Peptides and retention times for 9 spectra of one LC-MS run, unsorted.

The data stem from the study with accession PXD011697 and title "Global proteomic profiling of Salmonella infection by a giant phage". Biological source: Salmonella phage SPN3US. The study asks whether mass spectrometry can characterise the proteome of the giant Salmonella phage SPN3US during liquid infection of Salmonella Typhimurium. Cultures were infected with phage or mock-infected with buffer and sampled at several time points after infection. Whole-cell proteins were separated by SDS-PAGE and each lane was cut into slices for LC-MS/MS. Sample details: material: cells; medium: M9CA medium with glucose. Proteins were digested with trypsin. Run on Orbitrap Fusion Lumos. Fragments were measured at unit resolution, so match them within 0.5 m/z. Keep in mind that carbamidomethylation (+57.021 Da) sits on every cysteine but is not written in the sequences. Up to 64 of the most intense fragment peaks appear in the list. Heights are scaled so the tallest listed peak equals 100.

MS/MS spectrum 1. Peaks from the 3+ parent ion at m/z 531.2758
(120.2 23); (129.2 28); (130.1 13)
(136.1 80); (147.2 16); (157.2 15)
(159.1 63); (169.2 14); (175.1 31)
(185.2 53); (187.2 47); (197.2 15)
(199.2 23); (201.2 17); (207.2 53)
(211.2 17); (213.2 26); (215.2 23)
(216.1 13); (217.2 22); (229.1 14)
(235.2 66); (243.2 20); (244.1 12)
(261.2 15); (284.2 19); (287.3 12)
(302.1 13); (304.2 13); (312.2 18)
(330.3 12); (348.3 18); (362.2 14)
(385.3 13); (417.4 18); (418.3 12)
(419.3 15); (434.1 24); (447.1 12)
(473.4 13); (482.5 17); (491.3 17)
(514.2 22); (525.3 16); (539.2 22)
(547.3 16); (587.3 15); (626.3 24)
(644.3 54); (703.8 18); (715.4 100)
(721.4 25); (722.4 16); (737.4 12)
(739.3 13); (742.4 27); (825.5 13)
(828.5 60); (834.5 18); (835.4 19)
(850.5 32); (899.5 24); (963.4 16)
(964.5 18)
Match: DADTLLELTETSKR
Chance of being right: 0.99
Fragment ions:
(120.2 23) "n/a"; (129.2 28) "n/a"; (130.1 13) "n/a"
(136.1 80) "n/a"; (147.2 16) "n/a"; (157.2 15) "y1-H2O"
(159.1 63) "a2"; (169.2 14) "n/a"; (175.1 31) "y1"
(185.2 53) "n/a"; (187.2 47) "b2"; (197.2 15) "n/a"
(199.2 23) "n/a"; (201.2 17) "n/a"; (207.2 53) "n/a"
(211.2 17) "n/a"; (213.2 26) "n/a"; (215.2 23) "n/a"
(216.1 13) "n/a"; (217.2 22) "n/a"; (229.1 14) "n/a"
(235.2 66) "n/a"; (243.2 20) "n/a"; (244.1 12) "n/a"
(261.2 15) "n/a"; (284.2 19) "b3-H2O"; (287.3 12) "n/a"
(302.1 13) "b3"; (304.2 13) "n/a"; (312.2 18) "n/a"
(330.3 12) "n/a"; (348.3 18) "n/a"; (362.2 14) "n/a"
(385.3 13) "n/a"; (417.4 18) "n/a"; (418.3 12) "n/a"
(419.3 15) "n/a"; (434.1 24) "n/a"; (447.1 12) "n/a"
(473.4 13) "n/a"; (482.5 17) "y8²⁺"; (491.3 17) "y4"
(514.2 22) "n/a"; (525.3 16) "n/a"; (539.2 22) "y9²⁺"
(547.3 16) "n/a"; (587.3 15) "n/a"; (626.3 24) "n/a"
(644.3 54) "n/a"; (703.8 18) "y12²⁺"; (715.4 100) "n/a"
(721.4 25) "y6"; (722.4 16) "y6 isotope"; (737.4 12) "n/a"
(739.3 13) "n/a"; (742.4 27) "n/a"; (825.5 13) "n/a"
(828.5 60) "n/a"; (834.5 18) "y7"; (835.4 19) "n/a"
(850.5 32) "n/a"; (899.5 24) "n/a"; (963.4 16) "y8"
(964.5 18) "n/a"
Recorded at 64.9 min

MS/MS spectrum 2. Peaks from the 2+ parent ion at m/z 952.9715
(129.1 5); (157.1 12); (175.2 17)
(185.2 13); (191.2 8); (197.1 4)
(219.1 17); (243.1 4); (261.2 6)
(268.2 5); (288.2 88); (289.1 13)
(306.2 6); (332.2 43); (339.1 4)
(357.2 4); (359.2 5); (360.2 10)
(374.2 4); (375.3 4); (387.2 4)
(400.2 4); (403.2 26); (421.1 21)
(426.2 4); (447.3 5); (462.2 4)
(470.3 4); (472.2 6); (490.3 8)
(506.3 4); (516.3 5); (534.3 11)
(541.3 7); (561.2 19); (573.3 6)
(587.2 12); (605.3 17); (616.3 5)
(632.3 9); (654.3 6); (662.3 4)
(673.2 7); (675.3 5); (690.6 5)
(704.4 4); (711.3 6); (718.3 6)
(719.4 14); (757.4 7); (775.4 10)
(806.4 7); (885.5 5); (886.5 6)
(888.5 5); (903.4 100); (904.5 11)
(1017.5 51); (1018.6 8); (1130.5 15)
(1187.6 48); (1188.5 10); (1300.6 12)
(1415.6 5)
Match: AIM(ox)ASDLGLNPSSAGTDIR
Chance of being right: 0.99
Fragment ions:
(129.1 5) "n/a"; (157.1 12) "a2 or y1-H2O"; (175.2 17) "y1"
(185.2 13) "b2"; (191.2 8) "n/a"; (197.1 4) "n/a"
(219.1 17) "n/a"; (243.1 4) "n/a"; (261.2 6) "n/a"
(268.2 5) "n/a"; (288.2 88) "y2"; (289.1 13) "n/a"
(306.2 6) "n/a"; (332.2 43) "b3"; (339.1 4) "n/a"
(357.2 4) "n/a"; (359.2 5) "n/a"; (360.2 10) "n/a"
(374.2 4) "n/a"; (375.3 4) "a4"; (387.2 4) "n/a"
(400.2 4) "n/a"; (403.2 26) "b4 or y3"; (421.1 21) "n/a"
(426.2 4) "n/a"; (447.3 5) "n/a"; (462.2 4) "a5"
(470.3 4) "n/a"; (472.2 6) "b5-H2O"; (490.3 8) "b5"
(506.3 4) "n/a"; (516.3 5) "n/a"; (534.3 11) "n/a"
(541.3 7) "n/a"; (561.2 19) "y5"; (573.3 6) "n/a"
(587.2 12) "b6-H2O"; (605.3 17) "b6"; (616.3 5) "n/a"
(632.3 9) "y6"; (654.3 6) "n/a"; (662.3 4) "n/a"
(673.2 7) "n/a"; (675.3 5) "n/a"; (690.6 5) "n/a"
(704.4 4) "n/a"; (711.3 6) "n/a"; (718.3 6) "b7"
(719.4 14) "y7"; (757.4 7) "b8-H2O"; (775.4 10) "b8"
(806.4 7) "y8"; (885.5 5) "y9-H2O"; (886.5 6) "n/a"
(888.5 5) "b9"; (903.4 100) "y9"; (904.5 11) "y9 isotope"
(1017.5 51) "y10"; (1018.6 8) "y10 isotope"; (1130.5 15) "y11"
(1187.6 48) "y12"; (1188.5 10) "y12 isotope"; (1300.6 12) "y13"
(1415.6 5) "y14"
Recorded at 65.3 min

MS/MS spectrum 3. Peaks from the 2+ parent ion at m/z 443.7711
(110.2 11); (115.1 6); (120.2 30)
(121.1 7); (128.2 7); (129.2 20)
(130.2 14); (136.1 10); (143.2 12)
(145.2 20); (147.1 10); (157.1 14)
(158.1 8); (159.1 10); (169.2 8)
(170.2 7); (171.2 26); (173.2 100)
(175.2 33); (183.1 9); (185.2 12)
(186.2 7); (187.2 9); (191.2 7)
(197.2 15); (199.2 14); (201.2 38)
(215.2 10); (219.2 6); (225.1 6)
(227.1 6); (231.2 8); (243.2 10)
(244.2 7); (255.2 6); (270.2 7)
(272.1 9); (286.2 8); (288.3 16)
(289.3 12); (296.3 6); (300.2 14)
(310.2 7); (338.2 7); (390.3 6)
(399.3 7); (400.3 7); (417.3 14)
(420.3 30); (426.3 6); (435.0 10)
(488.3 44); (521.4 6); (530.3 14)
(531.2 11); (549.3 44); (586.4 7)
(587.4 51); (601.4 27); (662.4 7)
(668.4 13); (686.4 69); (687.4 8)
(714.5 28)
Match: TALAIELR
Chance of being right: 0.98
Fragment ions:
(110.2 11) "n/a"; (115.1 6) "n/a"; (120.2 30) "n/a"
(121.1 7) "n/a"; (128.2 7) "n/a"; (129.2 20) "n/a"
(130.2 14) "n/a"; (136.1 10) "n/a"; (143.2 12) "n/a"
(145.2 20) "a2"; (147.1 10) "n/a"; (157.1 14) "y1-H2O"
(158.1 8) "n/a"; (159.1 10) "n/a"; (169.2 8) "n/a"
(170.2 7) "n/a"; (171.2 26) "n/a"; (173.2 100) "b2"
(175.2 33) "y1"; (183.1 9) "n/a"; (185.2 12) "n/a"
(186.2 7) "n/a"; (187.2 9) "n/a"; (191.2 7) "n/a"
(197.2 15) "n/a"; (199.2 14) "n/a"; (201.2 38) "n/a"
(215.2 10) "n/a"; (219.2 6) "n/a"; (225.1 6) "n/a"
(227.1 6) "n/a"; (231.2 8) "n/a"; (243.2 10) "n/a"
(244.2 7) "n/a"; (255.2 6) "n/a"; (270.2 7) "y2-H2O"
(272.1 9) "n/a"; (286.2 8) "b3"; (288.3 16) "y2"
(289.3 12) "n/a"; (296.3 6) "n/a"; (300.2 14) "n/a"
(310.2 7) "n/a"; (338.2 7) "n/a"; (390.3 6) "n/a"
(399.3 7) "y3-H2O"; (400.3 7) "n/a"; (417.3 14) "y3"
(420.3 30) "n/a"; (426.3 6) "n/a"; (435.0 10) "p-H2O²⁺"
(488.3 44) "n/a"; (521.4 6) "n/a"; (530.3 14) "y4"
(531.2 11) "n/a"; (549.3 44) "n/a"; (586.4 7) "n/a"
(587.4 51) "n/a"; (601.4 27) "y5"; (662.4 7) "n/a"
(668.4 13) "n/a"; (686.4 69) "n/a"; (687.4 8) "n/a"
(714.5 28) "y6"
Recorded at 54.6 min

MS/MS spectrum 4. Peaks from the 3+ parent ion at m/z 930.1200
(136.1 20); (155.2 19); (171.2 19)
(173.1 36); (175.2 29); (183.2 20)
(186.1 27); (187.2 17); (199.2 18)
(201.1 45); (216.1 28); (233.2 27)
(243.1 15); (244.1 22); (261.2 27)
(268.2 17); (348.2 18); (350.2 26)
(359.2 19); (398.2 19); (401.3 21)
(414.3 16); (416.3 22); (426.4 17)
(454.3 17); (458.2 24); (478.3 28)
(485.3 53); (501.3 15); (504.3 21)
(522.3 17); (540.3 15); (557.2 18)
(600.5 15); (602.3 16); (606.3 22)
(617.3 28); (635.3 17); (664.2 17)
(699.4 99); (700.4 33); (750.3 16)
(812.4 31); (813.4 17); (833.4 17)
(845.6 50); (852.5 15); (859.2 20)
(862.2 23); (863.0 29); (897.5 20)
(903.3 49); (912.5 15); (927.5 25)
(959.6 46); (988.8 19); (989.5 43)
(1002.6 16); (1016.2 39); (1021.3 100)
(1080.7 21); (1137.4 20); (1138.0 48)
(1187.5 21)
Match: VTSQVNELLDFSEDRENLVDFYR
Chance of being right: 0.99
Fragment ions:
(136.1 20) "Imm-Y"; (155.2 19) "n/a"; (171.2 19) "n/a"
(173.1 36) "a2"; (175.2 29) "y1"; (183.2 20) "b2-H2O"
(186.1 27) "n/a"; (187.2 17) "n/a"; (199.2 18) "n/a"
(201.1 45) "b2"; (216.1 28) "n/a"; (233.2 27) "n/a"
(243.1 15) "y3²⁺"; (244.1 22) "n/a"; (261.2 27) "n/a"
(268.2 17) "n/a"; (348.2 18) "n/a"; (350.2 26) "y5²⁺"
(359.2 19) "n/a"; (398.2 19) "b4-H2O"; (401.3 21) "n/a"
(414.3 16) "n/a"; (416.3 22) "b4"; (426.4 17) "n/a"
(454.3 17) "n/a"; (458.2 24) "n/a"; (478.3 28) "n/a"
(485.3 53) "y3"; (501.3 15) "n/a"; (504.3 21) "n/a"
(522.3 17) "n/a"; (540.3 15) "n/a"; (557.2 18) "n/a"
(600.5 15) "n/a"; (602.3 16) "n/a"; (606.3 22) "y9²⁺"
(617.3 28) "n/a"; (635.3 17) "n/a"; (664.2 17) "n/a"
(699.4 99) "y5"; (700.4 33) "y5 isotope"; (750.3 16) "n/a"
(812.4 31) "y6"; (813.4 17) "y6 isotope"; (833.4 17) "n/a"
(845.6 50) "y13²⁺"; (852.5 15) "n/a"; (859.2 20) "n/a"
(862.2 23) "n/a"; (863.0 29) "n/a"; (897.5 20) "n/a"
(903.3 49) "y14²⁺"; (912.5 15) "n/a"; (927.5 25) "n/a"
(959.6 46) "y15²⁺"; (988.8 19) "n/a"; (989.5 43) "n/a"
(1002.6 16) "n/a"; (1016.2 39) "y16²⁺"; (1021.3 100) "n/a"
(1080.7 21) "y17²⁺"; (1137.4 20) "n/a"; (1138.0 48) "y18²⁺"
(1187.5 21) "n/a"
Recorded at 95.9 min

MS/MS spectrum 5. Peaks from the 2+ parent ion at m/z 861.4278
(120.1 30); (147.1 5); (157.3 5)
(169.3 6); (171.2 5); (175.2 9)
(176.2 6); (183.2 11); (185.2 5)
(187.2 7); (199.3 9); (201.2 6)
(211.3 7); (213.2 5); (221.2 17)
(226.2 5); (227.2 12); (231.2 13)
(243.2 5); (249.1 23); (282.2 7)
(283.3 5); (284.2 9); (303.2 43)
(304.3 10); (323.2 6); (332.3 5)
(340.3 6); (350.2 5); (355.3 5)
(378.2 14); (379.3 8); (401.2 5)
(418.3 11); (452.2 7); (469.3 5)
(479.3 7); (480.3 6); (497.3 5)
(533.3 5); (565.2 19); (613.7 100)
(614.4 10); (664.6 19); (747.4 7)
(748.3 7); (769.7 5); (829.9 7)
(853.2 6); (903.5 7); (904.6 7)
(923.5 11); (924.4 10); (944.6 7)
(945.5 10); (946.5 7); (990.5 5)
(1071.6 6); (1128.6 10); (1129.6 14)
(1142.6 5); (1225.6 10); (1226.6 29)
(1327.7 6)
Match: FTFTPPQGVTIDDQR
Chance of being right: 0.99
Fragment ions:
(120.1 30) "n/a"; (147.1 5) "n/a"; (157.3 5) "n/a"
(169.3 6) "n/a"; (171.2 5) "n/a"; (175.2 9) "y1"
(176.2 6) "n/a"; (183.2 11) "n/a"; (185.2 5) "n/a"
(187.2 7) "n/a"; (199.3 9) "n/a"; (201.2 6) "n/a"
(211.3 7) "n/a"; (213.2 5) "n/a"; (221.2 17) "a2"
(226.2 5) "n/a"; (227.2 12) "n/a"; (231.2 13) "b2-H2O"
(243.2 5) "n/a"; (249.1 23) "b2"; (282.2 7) "n/a"
(283.3 5) "n/a"; (284.2 9) "n/a"; (303.2 43) "y2"
(304.3 10) "n/a"; (323.2 6) "n/a"; (332.3 5) "n/a"
(340.3 6) "n/a"; (350.2 5) "n/a"; (355.3 5) "n/a"
(378.2 14) "b3-H2O"; (379.3 8) "n/a"; (401.2 5) "y3-NH3"
(418.3 11) "y3"; (452.2 7) "y8²⁺"; (469.3 5) "a4"
(479.3 7) "b4-H2O"; (480.3 6) "n/a"; (497.3 5) "b4"
(533.3 5) "y4"; (565.2 19) "y10²⁺"; (613.7 100) "y11²⁺"
(614.4 10) "n/a"; (664.6 19) "n/a"; (747.4 7) "y6"
(748.3 7) "n/a"; (769.7 5) "n/a"; (829.9 7) "n/a"
(853.2 6) "n/a"; (903.5 7) "y8"; (904.6 7) "n/a"
(923.5 11) "n/a"; (924.4 10) "n/a"; (944.6 7) "n/a"
(945.5 10) "n/a"; (946.5 7) "n/a"; (990.5 5) "n/a"
(1071.6 6) "n/a"; (1128.6 10) "y10"; (1129.6 14) "n/a"
(1142.6 5) "n/a"; (1225.6 10) "y11"; (1226.6 29) "n/a"
(1327.7 6) "n/a"
Recorded at 68.9 min

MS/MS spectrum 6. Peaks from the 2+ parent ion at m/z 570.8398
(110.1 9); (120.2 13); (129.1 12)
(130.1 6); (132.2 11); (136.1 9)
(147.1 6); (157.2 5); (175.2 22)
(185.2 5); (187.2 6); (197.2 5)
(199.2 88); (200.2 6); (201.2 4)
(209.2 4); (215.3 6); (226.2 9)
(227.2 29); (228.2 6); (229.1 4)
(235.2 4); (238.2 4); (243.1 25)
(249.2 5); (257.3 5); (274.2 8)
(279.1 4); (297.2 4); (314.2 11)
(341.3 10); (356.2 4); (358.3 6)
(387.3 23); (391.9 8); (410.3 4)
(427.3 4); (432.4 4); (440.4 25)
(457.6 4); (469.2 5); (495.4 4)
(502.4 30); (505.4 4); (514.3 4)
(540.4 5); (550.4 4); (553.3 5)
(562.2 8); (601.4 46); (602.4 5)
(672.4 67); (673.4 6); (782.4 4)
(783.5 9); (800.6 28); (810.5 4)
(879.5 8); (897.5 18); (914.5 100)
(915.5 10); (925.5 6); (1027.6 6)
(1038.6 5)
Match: LINQAVDIVR
Chance of being right: 0.99
Fragment ions:
(110.1 9) "n/a"; (120.2 13) "n/a"; (129.1 12) "n/a"
(130.1 6) "n/a"; (132.2 11) "n/a"; (136.1 9) "n/a"
(147.1 6) "n/a"; (157.2 5) "y1-H2O"; (175.2 22) "y1"
(185.2 5) "n/a"; (187.2 6) "n/a"; (197.2 5) "n/a"
(199.2 88) "a2"; (200.2 6) "n/a"; (201.2 4) "n/a"
(209.2 4) "b2-H2O"; (215.3 6) "n/a"; (226.2 9) "n/a"
(227.2 29) "b2"; (228.2 6) "n/a"; (229.1 4) "n/a"
(235.2 4) "n/a"; (238.2 4) "n/a"; (243.1 25) "n/a"
(249.2 5) "n/a"; (257.3 5) "y2-NH3"; (274.2 8) "y2"
(279.1 4) "n/a"; (297.2 4) "n/a"; (314.2 11) "n/a"
(341.3 10) "b3"; (356.2 4) "n/a"; (358.3 6) "n/a"
(387.3 23) "y3"; (391.9 8) "n/a"; (410.3 4) "n/a"
(427.3 4) "n/a"; (432.4 4) "n/a"; (440.4 25) "n/a"
(457.6 4) "n/a"; (469.2 5) "b4"; (495.4 4) "n/a"
(502.4 30) "y4"; (505.4 4) "n/a"; (514.3 4) "n/a"
(540.4 5) "b5"; (550.4 4) "n/a"; (553.3 5) "n/a"
(562.2 8) "n/a"; (601.4 46) "y5"; (602.4 5) "y5 isotope"
(672.4 67) "y6"; (673.4 6) "y6 isotope"; (782.4 4) "n/a"
(783.5 9) "y7-NH3"; (800.6 28) "y7"; (810.5 4) "n/a"
(879.5 8) "n/a"; (897.5 18) "y8-NH3"; (914.5 100) "y8"
(915.5 10) "y8 isotope"; (925.5 6) "n/a"; (1027.6 6) "y9"
(1038.6 5) "n/a"
Recorded at 54.8 min

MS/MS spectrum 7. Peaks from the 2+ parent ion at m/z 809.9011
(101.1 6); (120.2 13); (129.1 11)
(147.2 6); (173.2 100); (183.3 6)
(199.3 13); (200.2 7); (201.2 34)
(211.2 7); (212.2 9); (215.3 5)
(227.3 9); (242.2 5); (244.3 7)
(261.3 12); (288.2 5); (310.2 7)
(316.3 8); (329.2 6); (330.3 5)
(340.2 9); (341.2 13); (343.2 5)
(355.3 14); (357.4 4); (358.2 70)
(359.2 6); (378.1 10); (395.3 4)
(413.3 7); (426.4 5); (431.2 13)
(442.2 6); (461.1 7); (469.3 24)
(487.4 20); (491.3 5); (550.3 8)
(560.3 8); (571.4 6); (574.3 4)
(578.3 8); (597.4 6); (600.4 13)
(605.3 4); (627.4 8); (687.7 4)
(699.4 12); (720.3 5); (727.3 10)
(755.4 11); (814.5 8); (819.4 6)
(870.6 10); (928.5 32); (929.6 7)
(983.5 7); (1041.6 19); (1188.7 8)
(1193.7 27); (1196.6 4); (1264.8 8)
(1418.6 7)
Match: TVDDFINDVIEPNK
Chance of being right: 0.99
Fragment ions:
(101.1 6) "n/a"; (120.2 13) "Imm-F"; (129.1 11) "y1-H2O"
(147.2 6) "y1"; (173.2 100) "a2"; (183.3 6) "n/a"
(199.3 13) "n/a"; (200.2 7) "n/a"; (201.2 34) "b2"
(211.2 7) "n/a"; (212.2 9) "n/a"; (215.3 5) "n/a"
(227.3 9) "n/a"; (242.2 5) "n/a"; (244.3 7) "n/a"
(261.3 12) "y2"; (288.2 5) "a3"; (310.2 7) "n/a"
(316.3 8) "b3"; (329.2 6) "n/a"; (330.3 5) "n/a"
(340.2 9) "y3-H2O"; (341.2 13) "y3-NH3"; (343.2 5) "n/a"
(355.3 14) "n/a"; (357.4 4) "n/a"; (358.2 70) "y3"
(359.2 6) "y3 isotope"; (378.1 10) "n/a"; (395.3 4) "n/a"
(413.3 7) "b4-H2O"; (426.4 5) "n/a"; (431.2 13) "b4"
(442.2 6) "n/a"; (461.1 7) "n/a"; (469.3 24) "y4-H2O"
(487.4 20) "y4"; (491.3 5) "n/a"; (550.3 8) "a5"
(560.3 8) "b5-H2O"; (571.4 6) "n/a"; (574.3 4) "n/a"
(578.3 8) "b5"; (597.4 6) "n/a"; (600.4 13) "y5"
(605.3 4) "n/a"; (627.4 8) "n/a"; (687.7 4) "n/a"
(699.4 12) "y6"; (720.3 5) "n/a"; (727.3 10) "n/a"
(755.4 11) "n/a"; (814.5 8) "y7"; (819.4 6) "n/a"
(870.6 10) "n/a"; (928.5 32) "y8"; (929.6 7) "y8 isotope"
(983.5 7) "n/a"; (1041.6 19) "y9"; (1188.7 8) "y10"
(1193.7 27) "n/a"; (1196.6 4) "n/a"; (1264.8 8) "n/a"
(1418.6 7) "y12"
Recorded at 82.2 min

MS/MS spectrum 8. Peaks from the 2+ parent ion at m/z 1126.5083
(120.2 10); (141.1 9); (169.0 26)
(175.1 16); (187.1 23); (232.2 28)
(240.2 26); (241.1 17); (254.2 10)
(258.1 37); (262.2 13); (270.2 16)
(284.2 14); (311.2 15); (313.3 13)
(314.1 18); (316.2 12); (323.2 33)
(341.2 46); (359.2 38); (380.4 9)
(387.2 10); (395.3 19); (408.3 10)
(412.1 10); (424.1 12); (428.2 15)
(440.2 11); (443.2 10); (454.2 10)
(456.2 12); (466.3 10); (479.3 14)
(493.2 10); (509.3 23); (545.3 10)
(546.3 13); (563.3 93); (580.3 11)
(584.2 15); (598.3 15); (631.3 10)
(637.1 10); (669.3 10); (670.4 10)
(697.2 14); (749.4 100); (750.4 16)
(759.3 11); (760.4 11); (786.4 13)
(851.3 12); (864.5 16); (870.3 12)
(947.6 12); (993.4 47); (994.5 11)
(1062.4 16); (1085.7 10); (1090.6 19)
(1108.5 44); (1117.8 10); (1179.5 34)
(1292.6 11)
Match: ADATPAATSSSIADEDWPAYGR
Chance of being right: 0.99
Fragment ions:
(120.2 10) "n/a"; (141.1 9) "n/a"; (169.0 26) "b2-H2O"
(175.1 16) "y1"; (187.1 23) "b2"; (232.2 28) "y2"
(240.2 26) "b3-H2O"; (241.1 17) "n/a"; (254.2 10) "n/a"
(258.1 37) "b3"; (262.2 13) "n/a"; (270.2 16) "n/a"
(284.2 14) "n/a"; (311.2 15) "n/a"; (313.3 13) "n/a"
(314.1 18) "n/a"; (316.2 12) "n/a"; (323.2 33) "n/a"
(341.2 46) "b4-H2O"; (359.2 38) "b4"; (380.4 9) "n/a"
(387.2 10) "n/a"; (395.3 19) "y3"; (408.3 10) "n/a"
(412.1 10) "n/a"; (424.1 12) "n/a"; (428.2 15) "a5"
(440.2 11) "n/a"; (443.2 10) "n/a"; (454.2 10) "n/a"
(456.2 12) "b5"; (466.3 10) "y4"; (479.3 14) "n/a"
(493.2 10) "n/a"; (509.3 23) "b6-H2O"; (545.3 10) "y5-H2O"
(546.3 13) "y5-NH3"; (563.3 93) "y5"; (580.3 11) "b7-H2O"
(584.2 15) "n/a"; (598.3 15) "b7"; (631.3 10) "n/a"
(637.1 10) "n/a"; (669.3 10) "n/a"; (670.4 10) "n/a"
(697.2 14) "n/a"; (749.4 100) "y6"; (750.4 16) "y6 isotope"
(759.3 11) "n/a"; (760.4 11) "n/a"; (786.4 13) "b9"
(851.3 12) "n/a"; (864.5 16) "y7"; (870.3 12) "n/a"
(947.6 12) "y18²⁺"; (993.4 47) "y8"; (994.5 11) "y8 isotope"
(1062.4 16) "n/a"; (1085.7 10) "n/a"; (1090.6 19) "n/a"
(1108.5 44) "y9"; (1117.8 10) "p-H2O²⁺"; (1179.5 34) "y10"
(1292.6 11) "y11"
Recorded at 65.2 min

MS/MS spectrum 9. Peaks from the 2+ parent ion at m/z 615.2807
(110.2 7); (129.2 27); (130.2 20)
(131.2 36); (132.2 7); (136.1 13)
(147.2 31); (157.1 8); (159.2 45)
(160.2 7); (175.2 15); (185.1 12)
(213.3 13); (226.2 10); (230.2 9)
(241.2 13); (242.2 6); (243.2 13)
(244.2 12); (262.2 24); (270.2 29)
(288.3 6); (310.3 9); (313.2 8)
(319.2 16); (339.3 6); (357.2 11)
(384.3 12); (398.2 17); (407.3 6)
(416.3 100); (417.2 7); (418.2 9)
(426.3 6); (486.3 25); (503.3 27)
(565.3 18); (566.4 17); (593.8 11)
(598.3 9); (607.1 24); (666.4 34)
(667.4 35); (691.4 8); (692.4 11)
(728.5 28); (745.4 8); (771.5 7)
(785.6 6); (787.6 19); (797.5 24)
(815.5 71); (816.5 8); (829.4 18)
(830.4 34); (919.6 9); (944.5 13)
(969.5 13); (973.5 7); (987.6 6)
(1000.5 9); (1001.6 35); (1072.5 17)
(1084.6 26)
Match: SAAGNYTFNER
Chance of being right: 0.99
Fragment ions:
(110.2 7) "n/a"; (129.2 27) "n/a"; (130.2 20) "n/a"
(131.2 36) "a2"; (132.2 7) "n/a"; (136.1 13) "Imm-Y"
(147.2 31) "n/a"; (157.1 8) "y1-H2O"; (159.2 45) "b2"
(160.2 7) "n/a"; (175.2 15) "y1"; (185.1 12) "n/a"
(213.3 13) "n/a"; (226.2 10) "n/a"; (230.2 9) "b3"
(241.2 13) "n/a"; (242.2 6) "n/a"; (243.2 13) "n/a"
(244.2 12) "n/a"; (262.2 24) "n/a"; (270.2 29) "n/a"
(288.3 6) "n/a"; (310.3 9) "n/a"; (313.2 8) "n/a"
(319.2 16) "n/a"; (339.3 6) "n/a"; (357.2 11) "n/a"
(384.3 12) "b5-NH3"; (398.2 17) "n/a"; (407.3 6) "n/a"
(416.3 100) "n/a"; (417.2 7) "n/a"; (418.2 9) "y3"
(426.3 6) "n/a"; (486.3 25) "n/a"; (503.3 27) "n/a"
(565.3 18) "y4"; (566.4 17) "n/a"; (593.8 11) "n/a"
(598.3 9) "n/a"; (607.1 24) "n/a"; (666.4 34) "y5"
(667.4 35) "n/a"; (691.4 8) "n/a"; (692.4 11) "n/a"
(728.5 28) "n/a"; (745.4 8) "n/a"; (771.5 7) "n/a"
(785.6 6) "n/a"; (787.6 19) "n/a"; (797.5 24) "n/a"
(815.5 71) "n/a"; (816.5 8) "n/a"; (829.4 18) "y6"
(830.4 34) "n/a"; (919.6 9) "n/a"; (944.5 13) "n/a"
(969.5 13) "n/a"; (973.5 7) "n/a"; (987.6 6) "n/a"
(1000.5 9) "y8"; (1001.6 35) "n/a"; (1072.5 17) "n/a"
(1084.6 26) "n/a"
Recorded at 37.6 min